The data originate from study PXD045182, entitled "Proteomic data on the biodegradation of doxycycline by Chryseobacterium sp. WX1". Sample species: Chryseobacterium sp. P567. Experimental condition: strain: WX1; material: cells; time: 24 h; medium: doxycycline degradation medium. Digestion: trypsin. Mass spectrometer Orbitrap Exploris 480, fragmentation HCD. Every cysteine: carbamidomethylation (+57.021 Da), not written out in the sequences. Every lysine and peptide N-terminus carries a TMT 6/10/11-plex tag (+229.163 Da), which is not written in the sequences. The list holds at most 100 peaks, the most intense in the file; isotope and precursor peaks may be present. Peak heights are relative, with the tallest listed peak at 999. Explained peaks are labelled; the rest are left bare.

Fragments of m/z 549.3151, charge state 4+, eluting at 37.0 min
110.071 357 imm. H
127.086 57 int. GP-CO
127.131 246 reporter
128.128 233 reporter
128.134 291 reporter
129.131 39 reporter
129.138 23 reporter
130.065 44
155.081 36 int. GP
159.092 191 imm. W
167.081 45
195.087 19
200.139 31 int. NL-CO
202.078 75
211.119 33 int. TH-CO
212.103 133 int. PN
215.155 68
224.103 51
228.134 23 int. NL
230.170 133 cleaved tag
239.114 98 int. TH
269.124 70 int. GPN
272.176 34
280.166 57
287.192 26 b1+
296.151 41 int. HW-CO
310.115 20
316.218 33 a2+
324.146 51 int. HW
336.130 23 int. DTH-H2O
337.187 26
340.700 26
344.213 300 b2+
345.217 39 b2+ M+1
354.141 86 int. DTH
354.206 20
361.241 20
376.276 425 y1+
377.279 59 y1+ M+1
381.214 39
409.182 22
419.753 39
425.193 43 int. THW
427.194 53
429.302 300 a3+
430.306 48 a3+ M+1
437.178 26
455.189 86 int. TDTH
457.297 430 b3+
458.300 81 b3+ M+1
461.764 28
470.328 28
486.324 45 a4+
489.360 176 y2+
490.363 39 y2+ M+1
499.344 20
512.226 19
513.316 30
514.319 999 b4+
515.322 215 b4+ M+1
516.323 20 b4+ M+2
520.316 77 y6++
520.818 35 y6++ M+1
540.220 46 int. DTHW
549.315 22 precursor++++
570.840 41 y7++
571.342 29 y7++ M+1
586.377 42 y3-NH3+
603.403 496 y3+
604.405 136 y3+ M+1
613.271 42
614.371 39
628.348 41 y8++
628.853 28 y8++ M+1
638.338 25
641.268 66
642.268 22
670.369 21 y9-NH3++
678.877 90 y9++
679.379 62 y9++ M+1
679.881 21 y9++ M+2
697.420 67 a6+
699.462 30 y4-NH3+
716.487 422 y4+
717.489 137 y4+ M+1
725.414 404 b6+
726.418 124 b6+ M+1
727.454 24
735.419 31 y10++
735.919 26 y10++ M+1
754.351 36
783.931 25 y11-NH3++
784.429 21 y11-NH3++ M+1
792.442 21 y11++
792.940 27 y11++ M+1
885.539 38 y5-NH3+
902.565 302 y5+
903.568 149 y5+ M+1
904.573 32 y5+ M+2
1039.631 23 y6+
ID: GGIGPNLTDTHWINIK (confident)
Molecular formula: C94[13C]8H162N24[15N]2O27; Calculated mass: 2193.2312 Da; Precursor mass error: +0.1 ppm; Matched intensity: 89%; Neutral mass: 2193.231 Da; Residues whose order the peaks leave open: none